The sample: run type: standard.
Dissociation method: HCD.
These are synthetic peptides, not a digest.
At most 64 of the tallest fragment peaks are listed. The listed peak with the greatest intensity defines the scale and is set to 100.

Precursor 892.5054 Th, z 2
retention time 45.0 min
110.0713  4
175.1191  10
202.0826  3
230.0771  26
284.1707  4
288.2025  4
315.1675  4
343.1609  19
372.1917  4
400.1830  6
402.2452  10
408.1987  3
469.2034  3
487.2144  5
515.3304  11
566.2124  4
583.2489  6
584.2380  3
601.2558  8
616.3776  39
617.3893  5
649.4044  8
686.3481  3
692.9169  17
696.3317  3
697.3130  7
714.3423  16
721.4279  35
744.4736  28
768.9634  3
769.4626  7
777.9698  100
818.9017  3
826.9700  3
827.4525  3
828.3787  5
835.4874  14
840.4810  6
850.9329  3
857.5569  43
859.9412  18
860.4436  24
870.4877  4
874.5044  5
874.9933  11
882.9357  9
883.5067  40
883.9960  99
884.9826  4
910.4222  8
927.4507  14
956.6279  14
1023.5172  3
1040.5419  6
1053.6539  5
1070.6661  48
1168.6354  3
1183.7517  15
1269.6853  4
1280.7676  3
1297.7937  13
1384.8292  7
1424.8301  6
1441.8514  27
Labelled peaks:
175.1191 y1 +R
288.2025 y2 +L
402.2452 y3 +N
515.3304 y4 +L
616.3776 y5 +T
744.4736 y6 +K
857.5569 y7 +L
956.6279 y8 +V
1070.6661 y9 +N
1183.7517 y10 +I
1297.7937 y11 +N
649.4044 y11++
1384.8292 y12 +S
692.9169 y12++
1441.8514 y13 +G
721.4279 y13++
777.9698 y14++ +L
835.4874 y15++ +D
230.0771 b2 +ND
343.1609 b3 +L
400.1830 b4 +G
487.2144 b5 +S
601.2558 b6 +N
714.3423 b7 +I
828.3787 b8 +N
927.4507 b9 +V
1040.5419 b10 +L
1168.6354 b11 +K
1269.6853 b12 +T
1280.7676 y11-NH3
1424.8301 y13-NH3
768.9634 y14-H2O++
769.4626 y14-NH3++
826.9700 y15-NH3++
469.2034 b5-H2O
583.2489 b6-H2O
696.3317 b7-H2O
697.3130 b7-NH3
910.4222 b9-NH3
1023.5172 b10-NH3
202.0826 a2
315.1675 a3
686.3481 a7
883.5067 p-H2O++
883.9960 p-NH3++
Leading candidate: NDLGSNINVLKTLNLR
Estimated probability: 0.99
Calculated monoisotopic mass: 1782.9952 Da | Precursor error: +0.6 ppm | Intensity explained: 86% | Neutral mass: 1782.996 Da